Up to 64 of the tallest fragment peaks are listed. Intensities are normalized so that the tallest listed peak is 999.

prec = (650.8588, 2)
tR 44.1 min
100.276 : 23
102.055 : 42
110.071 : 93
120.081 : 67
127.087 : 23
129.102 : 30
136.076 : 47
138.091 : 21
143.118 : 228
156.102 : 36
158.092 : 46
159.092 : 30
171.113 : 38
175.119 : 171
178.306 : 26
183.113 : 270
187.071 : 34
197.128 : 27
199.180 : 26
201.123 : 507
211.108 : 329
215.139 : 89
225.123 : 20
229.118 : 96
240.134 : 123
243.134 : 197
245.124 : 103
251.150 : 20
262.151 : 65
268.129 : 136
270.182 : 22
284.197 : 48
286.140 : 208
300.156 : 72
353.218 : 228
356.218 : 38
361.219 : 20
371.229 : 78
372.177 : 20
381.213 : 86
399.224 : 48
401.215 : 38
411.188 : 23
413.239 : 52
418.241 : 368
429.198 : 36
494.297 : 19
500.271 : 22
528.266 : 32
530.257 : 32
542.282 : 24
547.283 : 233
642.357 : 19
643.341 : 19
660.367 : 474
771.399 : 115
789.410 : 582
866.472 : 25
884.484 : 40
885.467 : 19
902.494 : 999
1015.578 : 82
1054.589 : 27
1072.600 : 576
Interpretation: EVGILEIEGVSR
Confidence: high, 99%
Chemical formula: C56H97N15O20 | Precursor error: -0.3 ppm | Share of listed intensity explained: 84% | Cleavages seen: 10 of 11 | From protein: Uncharacterized protein (O3P69_009997, A0AAW0SNL7) | Measured neutral mass: 1299.703 Da
What each peak is: y1 +R (175.12), y2 +S (262.15), y3 +V (361.22), y4 +G (418.24), y5 +E (547.28), y6 +I (660.37), y7 +E (789.41), y8 +L (902.49), y9 +I (1015.58), y10 +G (1072.60), b2 +EV (229.12), b3 +G (286.14), b4 +I (399.22), y1-NH3 (158.09), y2-NH3 (245.12), y4-NH3 (401.22), y5-NH3 (530.26), y6-NH3 (643.34), y7-H2O (771.40), y8-H2O (884.48), y8-NH3 (885.47), y10-H2O (1054.59), b2-H2O (211.11), b3-H2O (268.13), b4-H2O (381.21), b5-H2O (494.30), a1 (102.06), a2 (201.12), a4 (371.23), internal GI-CO (143.12), internal GI (171.11), internal EG (187.07), internal LE-CO (215.14), internal LE-H2O (225.12), internal LE (243.13), internal VGI (270.18), internal GIL (284.20), internal IEG (300.16), internal ILE (356.22), internal EIE (372.18), internal GILE (413.24), internal EIEG (429.20)

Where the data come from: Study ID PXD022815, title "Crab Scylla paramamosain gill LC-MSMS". The biological source of the sample is Scylla paramamosain. Protease used: trypsin. MS/MS on Orbitrap Fusion Lumos, fragmentation by HCD.